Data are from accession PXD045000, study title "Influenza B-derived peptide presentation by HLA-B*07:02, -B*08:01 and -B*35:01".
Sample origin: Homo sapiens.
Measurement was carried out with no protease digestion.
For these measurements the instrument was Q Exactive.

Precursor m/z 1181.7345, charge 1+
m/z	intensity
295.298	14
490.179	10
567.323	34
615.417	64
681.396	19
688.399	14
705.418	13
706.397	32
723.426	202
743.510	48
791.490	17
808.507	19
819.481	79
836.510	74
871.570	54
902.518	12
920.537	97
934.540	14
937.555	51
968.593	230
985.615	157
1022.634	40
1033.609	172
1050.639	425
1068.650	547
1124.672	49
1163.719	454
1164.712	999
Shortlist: {"VPNQKRLTLL": "secure"}
Monoisotopic mass: 1180.7292 Da | Error: -1.7 ppm | Cleavages seen: 8 of 9 | From protein: Long-chain-fatty-acid--CoA ligase 4 (ACSL4, O60488) | Position in protein: 617-626 | Organism: Homo sapiens
Peak identities:
295.298	14	unassigned
490.179	10	unassigned
567.323	34	b5
615.417	64	y5
681.396	19	unassigned
688.399	14	unassigned
705.418	13	b6-H2O
706.397	32	b6-NH3
723.426	202	b6
743.510	48	y6
791.490	17	unassigned
808.507	19	unassigned
819.481	79	b7-NH3
836.510	74	b7
871.570	54	y7
902.518	12	unassigned
920.537	97	b8-NH3
934.540	14	unassigned
937.555	51	b8
968.593	230	y8-NH3
985.615	157	y8
1022.634	40	unassigned
1033.609	172	b9-NH3
1050.639	425	b9
1068.650	547	unassigned
1124.672	49	unassigned
1163.719	454	precursor-H2O
1164.712	999	precursor-NH3